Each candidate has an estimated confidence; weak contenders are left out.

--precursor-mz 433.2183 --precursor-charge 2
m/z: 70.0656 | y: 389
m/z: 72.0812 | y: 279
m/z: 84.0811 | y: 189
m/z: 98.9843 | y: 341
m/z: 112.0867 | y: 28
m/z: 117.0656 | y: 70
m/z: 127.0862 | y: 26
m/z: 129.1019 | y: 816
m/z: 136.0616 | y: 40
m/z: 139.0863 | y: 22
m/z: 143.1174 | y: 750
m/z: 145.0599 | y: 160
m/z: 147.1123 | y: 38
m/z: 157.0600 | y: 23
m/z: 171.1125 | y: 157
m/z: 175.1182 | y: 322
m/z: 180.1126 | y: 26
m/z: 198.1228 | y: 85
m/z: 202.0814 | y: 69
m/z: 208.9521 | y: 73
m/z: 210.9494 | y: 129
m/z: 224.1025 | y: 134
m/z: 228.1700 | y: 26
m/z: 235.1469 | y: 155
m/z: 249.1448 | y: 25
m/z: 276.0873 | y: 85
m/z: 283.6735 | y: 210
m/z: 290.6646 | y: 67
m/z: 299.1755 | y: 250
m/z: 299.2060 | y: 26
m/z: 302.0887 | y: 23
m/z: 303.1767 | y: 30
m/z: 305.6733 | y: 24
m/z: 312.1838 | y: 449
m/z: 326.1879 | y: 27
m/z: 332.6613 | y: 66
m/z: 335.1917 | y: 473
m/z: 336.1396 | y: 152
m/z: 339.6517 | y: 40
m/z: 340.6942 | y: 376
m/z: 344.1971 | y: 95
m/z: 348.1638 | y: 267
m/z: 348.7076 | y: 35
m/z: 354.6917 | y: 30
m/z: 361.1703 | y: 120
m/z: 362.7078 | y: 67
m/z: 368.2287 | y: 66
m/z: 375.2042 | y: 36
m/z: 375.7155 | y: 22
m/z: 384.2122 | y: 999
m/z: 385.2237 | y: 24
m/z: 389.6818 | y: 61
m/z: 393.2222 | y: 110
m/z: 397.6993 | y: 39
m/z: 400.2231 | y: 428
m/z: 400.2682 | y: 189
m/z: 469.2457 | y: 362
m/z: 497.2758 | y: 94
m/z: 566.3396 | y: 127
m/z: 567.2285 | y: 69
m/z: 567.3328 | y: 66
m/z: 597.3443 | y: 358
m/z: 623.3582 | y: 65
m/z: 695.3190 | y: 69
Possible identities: {"AVKS[Phospho]PQR": 0.99}
Modifications: phosphorylation on S4 | Monoisotopic mass: 864.4219 Da | Bond coverage: 6 of 6 | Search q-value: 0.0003
What each peak is:
m/z: 70.0656 | y: 389 | ann: immonium P
m/z: 72.0812 | y: 279 | ann: immonium V
m/z: 84.0811 | y: 189 | ann: immonium K-NH3
m/z: 98.9843 | y: 341 | ann: none
m/z: 112.0867 | y: 28 | ann: immonium R-NH3
m/z: 117.0656 | y: 70 | ann: none
m/z: 127.0862 | y: 26 | ann: none
m/z: 129.1019 | y: 816 | ann: none
m/z: 136.0616 | y: 40 | ann: none
m/z: 139.0863 | y: 22 | ann: none
m/z: 143.1174 | y: 750 | ann: a2
m/z: 145.0599 | y: 160 | ann: none
m/z: 147.1123 | y: 38 | ann: none
m/z: 157.0600 | y: 23 | ann: none
m/z: 171.1125 | y: 157 | ann: b2
m/z: 175.1182 | y: 322 | ann: y1
m/z: 180.1126 | y: 26 | ann: none
m/z: 198.1228 | y: 85 | ann: none
m/z: 202.0814 | y: 69 | ann: none
m/z: 208.9521 | y: 73 | ann: none
m/z: 210.9494 | y: 129 | ann: none
m/z: 224.1025 | y: 134 | ann: none
m/z: 228.1700 | y: 26 | ann: none
m/z: 235.1469 | y: 155 | ann: none
m/z: 249.1448 | y: 25 | ann: none
m/z: 276.0873 | y: 85 | ann: none
m/z: 283.6735 | y: 210 | ann: none
m/z: 290.6646 | y: 67 | ann: none
m/z: 299.1755 | y: 250 | ann: y5-H3PO4++
m/z: 299.2060 | y: 26 | ann: b3
m/z: 302.0887 | y: 23 | ann: none
m/z: 303.1767 | y: 30 | ann: y2
m/z: 305.6733 | y: 24 | ann: none
m/z: 312.1838 | y: 449 | ann: none
m/z: 326.1879 | y: 27 | ann: none
m/z: 332.6613 | y: 66 | ann: none
m/z: 335.1917 | y: 473 | ann: none
m/z: 336.1396 | y: 152 | ann: none
m/z: 339.6517 | y: 40 | ann: y5-NH3++
m/z: 340.6942 | y: 376 | ann: none
m/z: 344.1971 | y: 95 | ann: none
m/z: 348.1638 | y: 267 | ann: y5++
m/z: 348.7076 | y: 35 | ann: y6-H3PO4++
m/z: 354.6917 | y: 30 | ann: none
m/z: 361.1703 | y: 120 | ann: none
m/z: 362.7078 | y: 67 | ann: none
m/z: 368.2287 | y: 66 | ann: b4-H3PO4
m/z: 375.2042 | y: 36 | ann: none
m/z: 375.7155 | y: 22 | ann: none
m/z: 384.2122 | y: 999 | ann: none
m/z: 385.2237 | y: 24 | ann: none
m/z: 389.6818 | y: 61 | ann: none
m/z: 393.2222 | y: 110 | ann: none
m/z: 397.6993 | y: 39 | ann: y6++
m/z: 400.2231 | y: 428 | ann: y3
m/z: 400.2682 | y: 189 | ann: none
m/z: 469.2457 | y: 362 | ann: y4-H3PO4
m/z: 497.2758 | y: 94 | ann: none
m/z: 566.3396 | y: 127 | ann: none
m/z: 567.2285 | y: 69 | ann: y4
m/z: 567.3328 | y: 66 | ann: none
m/z: 597.3443 | y: 358 | ann: y5-H3PO4
m/z: 623.3582 | y: 65 | ann: none
m/z: 695.3190 | y: 69 | ann: y5

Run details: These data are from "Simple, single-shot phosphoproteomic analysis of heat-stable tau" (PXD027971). Species in the dataset: Macaca mulatta and Rattus norvegicus. Recorded for this sample: material: dorsolateral prefrontal cortex; time: 28.6 years of age; age group: aged; extract: heat-stable fraction, TiO2 phosphopeptide enrichment. The digesting enzyme was trypsin. Instrument = Q Exactive.